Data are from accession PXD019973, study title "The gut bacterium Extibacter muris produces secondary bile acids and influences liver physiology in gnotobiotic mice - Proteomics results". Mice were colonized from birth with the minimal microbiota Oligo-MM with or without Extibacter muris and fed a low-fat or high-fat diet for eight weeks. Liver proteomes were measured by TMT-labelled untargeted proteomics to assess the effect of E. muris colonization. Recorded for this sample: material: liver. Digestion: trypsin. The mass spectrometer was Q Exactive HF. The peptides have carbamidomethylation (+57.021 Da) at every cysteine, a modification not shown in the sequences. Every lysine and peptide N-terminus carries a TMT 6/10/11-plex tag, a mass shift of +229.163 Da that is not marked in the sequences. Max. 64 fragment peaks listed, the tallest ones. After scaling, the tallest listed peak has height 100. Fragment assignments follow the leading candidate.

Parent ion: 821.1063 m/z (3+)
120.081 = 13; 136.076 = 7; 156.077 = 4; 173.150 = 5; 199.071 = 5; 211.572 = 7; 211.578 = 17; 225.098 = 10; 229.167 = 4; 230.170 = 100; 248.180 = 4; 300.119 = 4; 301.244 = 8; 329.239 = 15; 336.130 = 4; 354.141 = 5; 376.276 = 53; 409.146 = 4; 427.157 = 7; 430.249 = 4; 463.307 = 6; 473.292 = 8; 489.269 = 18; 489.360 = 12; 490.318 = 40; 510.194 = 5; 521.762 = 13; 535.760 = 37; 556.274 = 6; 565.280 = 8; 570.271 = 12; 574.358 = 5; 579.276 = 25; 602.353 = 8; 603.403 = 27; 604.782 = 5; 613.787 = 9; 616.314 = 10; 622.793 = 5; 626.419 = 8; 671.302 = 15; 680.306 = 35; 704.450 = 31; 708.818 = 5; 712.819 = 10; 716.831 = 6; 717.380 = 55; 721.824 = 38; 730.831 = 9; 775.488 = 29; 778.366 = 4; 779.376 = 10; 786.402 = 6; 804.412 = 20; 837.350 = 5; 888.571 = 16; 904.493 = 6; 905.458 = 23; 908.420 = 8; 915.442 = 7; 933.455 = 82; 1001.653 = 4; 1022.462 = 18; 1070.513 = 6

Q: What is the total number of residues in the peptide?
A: Its length is 18 residues.

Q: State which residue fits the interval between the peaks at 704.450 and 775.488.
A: It works out to 71.038, which fits alanine (A) (residue mass 71.037).

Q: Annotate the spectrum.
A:
225.098 int HS
230.170 tag ion
301.244 a1
329.239 b1
336.130 int SEH-18
354.141 int SEH
376.276 y1
427.157 int HSSD
473.292 y2-17
489.269 b2
490.318 y2
535.760 b7^2+
570.271 b8-18^2+
574.358 a3
579.276 b8^2+
602.353 b3
603.403 y3
613.787 b9-18^2+
622.793 b9^2+
671.302 b10-18^2+
680.306 b10^2+
704.450 y4
717.380 b4
721.824 b11-18^2+
730.831 b11^2+
775.488 y5
778.366 b12-18^2+
786.402 b5-18
804.412 b5
888.571 y6
905.458 a6
915.442 b6-18
933.455 b6
1001.653 y7
1070.513 b7

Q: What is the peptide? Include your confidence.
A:
  VCIDSEHSSDTLLATLNK	99%

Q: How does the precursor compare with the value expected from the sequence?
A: Against the calculated m/z of 821.1051, the error is +1.4 ppm.